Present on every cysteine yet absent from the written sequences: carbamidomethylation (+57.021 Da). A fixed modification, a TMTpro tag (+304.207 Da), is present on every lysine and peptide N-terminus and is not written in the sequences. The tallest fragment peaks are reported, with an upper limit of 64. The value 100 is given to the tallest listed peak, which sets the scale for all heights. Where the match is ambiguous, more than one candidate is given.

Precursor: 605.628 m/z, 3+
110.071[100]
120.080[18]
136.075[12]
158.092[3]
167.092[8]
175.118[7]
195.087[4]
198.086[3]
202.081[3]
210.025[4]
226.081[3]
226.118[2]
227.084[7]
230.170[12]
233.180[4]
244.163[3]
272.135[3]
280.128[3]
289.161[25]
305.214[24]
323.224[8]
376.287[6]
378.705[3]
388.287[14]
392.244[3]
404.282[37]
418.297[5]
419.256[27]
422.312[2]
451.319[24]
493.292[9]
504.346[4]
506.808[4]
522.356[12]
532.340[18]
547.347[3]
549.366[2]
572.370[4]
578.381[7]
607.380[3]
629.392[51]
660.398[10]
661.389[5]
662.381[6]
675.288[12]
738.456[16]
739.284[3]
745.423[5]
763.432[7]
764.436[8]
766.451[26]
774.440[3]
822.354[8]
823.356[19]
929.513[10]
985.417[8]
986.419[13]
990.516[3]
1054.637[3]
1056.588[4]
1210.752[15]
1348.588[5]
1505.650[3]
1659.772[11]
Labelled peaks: 175.118 -> y1 +R, 289.161 -> y2 +N, 739.284 -> y6, 404.282 -> b1 +V, 572.370 -> b3 +PA, 629.392 -> b4 +G, 766.451 -> b5 +H, 929.513 -> b6 +Y, 158.092 -> y1-NH3, 272.135 -> y2-NH3, 675.288 -> y6-CH4SO, 822.354 -> y7-CH4SO, 985.417 -> y8-CH4SO, 376.287 -> a1, 738.456 -> a5, 167.092 -> int GH-CO, 195.087 -> int GH, 226.118 -> int PAG, 110.071 -> Imm-H, 120.080 -> Imm-F, 136.075 -> Imm-Y, 305.214 -> cleaved tag
Sequence: VPAGHYFM[+15.9949]MGDNR (0.60) / VPAGHYFMM[+15.9949]GDNR (0.35)
Precursor neutral mass: 1813.862 Da

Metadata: Cleaved with trypsin. These spectra were measured on Orbitrap Exploris 480. Peaks come from MaxQuant's processed lists, in which most multiply charged fragments are given as 1+.